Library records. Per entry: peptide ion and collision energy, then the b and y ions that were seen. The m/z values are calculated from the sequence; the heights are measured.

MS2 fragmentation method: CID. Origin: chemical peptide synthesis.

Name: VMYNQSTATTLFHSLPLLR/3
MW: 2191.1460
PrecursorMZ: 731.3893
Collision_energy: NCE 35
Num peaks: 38
231.116 26 b2
288.203 6 y2
394.180 16 b3
401.287 6 y3
418.261 13 y7²⁺
491.795 9 y8²⁺
498.340 58 y4
508.222 17 b4
548.337 29 y9²⁺
598.861 38 y10²⁺
611.424 31 y5
636.281 42 b5
649.385 92 y11²⁺
684.904 102 y12²⁺
698.456 156 y6
723.313 18 b6
735.427 20 y13²⁺
778.943 316 y14²⁺
791.372 8 b14²⁺
824.361 20 b7
835.515 43 y7
842.973 192 y15²⁺
847.914 30 b15²⁺
895.398 24 b8
896.440 8 b16²⁺
899.994 386 y16²⁺
981.526 999 y17²⁺
982.583 143 y8
996.445 27 b9
1009.524 26 b18²⁺
1047.046 29 y18²⁺
1095.667 65 y9
1097.493 9 b10
1196.715 3 y10
1210.577 4 b11
1297.763 4 y11
1357.646 1 b12
1368.800 2 y12

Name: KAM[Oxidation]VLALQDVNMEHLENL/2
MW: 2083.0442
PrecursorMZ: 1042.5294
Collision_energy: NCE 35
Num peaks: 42
347.175 4 b3
375.187 6 y3
446.243 34 b4
488.271 18 y4
543.305 21 b10²⁺
549.766 11 y9²⁺
559.327 130 b5
600.326 17 b11²⁺
607.280 26 y10²⁺
625.330 189 y5
630.364 127 b6
671.309 9 y11²⁺
730.368 15 b13²⁺
743.448 168 b7
754.373 92 y6
763.369 27 y13²⁺
798.897 353 b14²⁺
855.439 413 b15²⁺
869.446 54 y15²⁺
871.507 243 b8
885.413 99 y7
919.961 831 b16²⁺
976.982 999 b17²⁺
978.482 431 y17²⁺
986.534 321 b9
999.456 273 y8
1085.602 180 b10
1098.525 199 y9
1199.645 71 b11
1213.552 203 y10
1330.686 89 b12
1341.610 145 y11
1454.694 156 y12
1459.728 194 b13
1525.732 218 y13
1596.787 70 b14
1638.816 81 y14
1709.871 16 b15
1737.884 29 y15
1838.914 3 b16
1884.919 3 y16
1955.957 6 y17

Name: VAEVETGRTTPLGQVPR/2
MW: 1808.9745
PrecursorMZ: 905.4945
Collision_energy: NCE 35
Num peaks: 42
272.172 52 y2
300.155 43 b3
371.240 59 y3
399.224 26 b4
434.256 7 y8²⁺
472.246 22 b9²⁺
484.780 31 y9²⁺
499.299 36 y4
528.266 26 b5
556.320 110 y5
562.830 27 y10²⁺
591.341 48 y11²⁺
627.838 25 b12²⁺
629.314 54 b6
641.865 746 y12²⁺
656.349 33 b13²⁺
669.404 75 y6
686.336 25 b7
706.386 64 y13²⁺
720.378 56 b14²⁺
755.920 999 y14²⁺
766.457 515 y7
769.912 43 b15²⁺
818.439 13 b16²⁺
820.442 119 y15²⁺
842.437 282 b8
855.960 91 y16²⁺
867.505 239 y8
943.484 46 b9
968.552 392 y9
1044.532 166 b10
1141.585 50 b11
1181.675 10 y11
1254.669 173 b12
1282.723 19 y12
1311.690 75 b13
1411.765 26 y13
1439.749 109 b14
1510.834 195 y14
1538.817 283 b15
1635.870 101 b16
1639.876 3 y15

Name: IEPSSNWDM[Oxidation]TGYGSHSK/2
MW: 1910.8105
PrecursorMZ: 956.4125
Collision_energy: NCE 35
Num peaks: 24
371.204 9 y3
427.219 14 b4
492.216 4 y9²⁺
514.251 14 b5
515.257 34 y5
549.730 7 y10²⁺
678.321 14 y6
699.791 9 y12²⁺
735.342 51 y7
743.307 25 y13²⁺
786.823 6 y14²⁺
814.373 17 b7
835.349 999 y15²⁺
836.390 90 y8
899.870 30 y16²⁺
929.400 42 b8
983.425 75 y9
1098.452 58 y10
1177.483 44 b10
1284.531 46 y11
1397.568 26 b12
1398.574 17 y12
1541.621 11 b14
1669.691 12 y15

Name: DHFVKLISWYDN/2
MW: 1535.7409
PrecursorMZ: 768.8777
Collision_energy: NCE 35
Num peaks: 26
248.088 55 y2
253.093 47 b2
400.162 106 b3
411.151 355 y3
427.250 9 b7²⁺
499.230 168 b4
563.806 77 b9²⁺
569.301 7 y9²⁺
597.230 197 y4
627.325 76 b5
642.835 11 y10²⁺
645.338 297 b10²⁺
684.262 725 y5
702.851 870 b11²⁺
711.364 139 y11²⁺
740.409 377 b6
797.346 104 y6
853.493 999 b7
910.430 115 y7
940.525 186 b8
1038.526 287 y8
1126.604 443 b9
1137.594 238 y9
1284.662 249 y10
1289.668 191 b10
1404.695 37 b11

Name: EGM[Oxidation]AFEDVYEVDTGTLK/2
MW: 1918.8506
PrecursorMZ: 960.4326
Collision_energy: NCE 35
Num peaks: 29
334.107 25 b3
361.245 21 y3
405.144 23 b4
418.266 56 y4
519.314 154 y5
552.212 62 b5
620.309 1 y11²⁺
634.341 463 y6
681.255 60 b6
733.409 273 y7
758.364 10 y13²⁺
796.282 58 b7
862.452 497 y8
867.401 61 y15²⁺
895.350 224 b8
1025.515 999 y9
1058.414 140 b9
1124.583 211 y10
1187.456 86 b10
1239.610 500 y11
1286.525 175 b11
1368.653 515 y12
1401.552 76 b12
1502.599 20 b13
1515.721 189 y13
1559.621 10 b14
1586.758 87 y14
1660.668 9 b15
1773.752 17 b16

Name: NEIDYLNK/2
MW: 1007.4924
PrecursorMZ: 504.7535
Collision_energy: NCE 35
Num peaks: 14
147.113 4 y1
244.093 370 b2
261.156 50 y2
357.177 232 b3
374.240 42 y3
447.732 9 y7²⁺
472.204 43 b4
537.303 68 y4
635.267 27 b5
652.330 435 y5
748.351 41 b6
765.414 999 y6
862.394 16 b7
894.457 12 y7

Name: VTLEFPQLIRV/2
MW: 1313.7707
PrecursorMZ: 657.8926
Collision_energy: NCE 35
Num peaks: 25
201.123 26 b2
274.187 319 y2
314.207 18 b3
314.711 1 y5²⁺
363.237 14 y6²⁺
387.271 134 y3
436.771 67 y7²⁺
443.250 233 b4
500.355 79 y4
501.293 13 y8²⁺
557.835 359 y9²⁺
590.318 389 b5
599.353 528 b10²⁺
608.358 70 y10²⁺
628.414 36 y5
687.371 22 b6
725.467 999 y6
815.430 31 b7
872.535 538 y7
928.514 84 b8
1001.578 206 y8
1041.598 289 b9
1114.662 125 y9
1197.699 2 b10
1215.710 11 y10